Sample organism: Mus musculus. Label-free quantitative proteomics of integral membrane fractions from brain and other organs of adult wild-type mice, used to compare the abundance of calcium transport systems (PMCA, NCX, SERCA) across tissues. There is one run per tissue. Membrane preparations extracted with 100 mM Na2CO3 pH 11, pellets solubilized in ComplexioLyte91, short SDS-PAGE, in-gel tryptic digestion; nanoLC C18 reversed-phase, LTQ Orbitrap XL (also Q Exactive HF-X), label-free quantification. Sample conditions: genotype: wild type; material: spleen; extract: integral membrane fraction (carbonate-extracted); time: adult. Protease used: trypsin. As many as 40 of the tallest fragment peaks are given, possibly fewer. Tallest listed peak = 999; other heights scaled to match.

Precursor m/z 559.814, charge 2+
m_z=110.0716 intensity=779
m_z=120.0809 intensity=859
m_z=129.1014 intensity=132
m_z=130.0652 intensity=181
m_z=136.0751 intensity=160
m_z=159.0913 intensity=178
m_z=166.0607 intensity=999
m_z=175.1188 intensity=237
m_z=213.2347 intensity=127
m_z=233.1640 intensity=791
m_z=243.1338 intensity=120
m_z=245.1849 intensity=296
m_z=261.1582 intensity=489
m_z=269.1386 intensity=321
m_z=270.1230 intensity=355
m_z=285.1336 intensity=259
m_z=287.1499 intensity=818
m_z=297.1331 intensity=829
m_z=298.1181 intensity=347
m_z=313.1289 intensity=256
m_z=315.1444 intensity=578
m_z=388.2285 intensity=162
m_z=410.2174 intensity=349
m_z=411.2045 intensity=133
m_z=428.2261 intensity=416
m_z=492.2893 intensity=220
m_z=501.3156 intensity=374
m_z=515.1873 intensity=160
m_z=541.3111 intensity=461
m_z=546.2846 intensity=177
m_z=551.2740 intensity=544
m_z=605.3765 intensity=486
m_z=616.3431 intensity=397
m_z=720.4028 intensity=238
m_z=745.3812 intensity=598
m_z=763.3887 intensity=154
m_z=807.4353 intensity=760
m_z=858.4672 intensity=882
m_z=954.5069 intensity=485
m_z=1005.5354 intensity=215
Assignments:
175.1188: y(1) +R
388.2285: y(3) +VN
501.3156: y(4) +I
616.3431: y(5) +D
745.3812: y(6) +E
858.4672: y(7) +L
1005.5354: y(8) +F
261.1582: b(2) +LF
233.1640: a(2)
120.0809: imm(F)
Top hit: LFLEDIVNR 0.99
Chemical formula: C51H83N13O15
Monoisotopic mass: 1117.6132 Da
Matched intensity: 31%
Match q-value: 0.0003
Precursor neutral mass: 1117.613 Da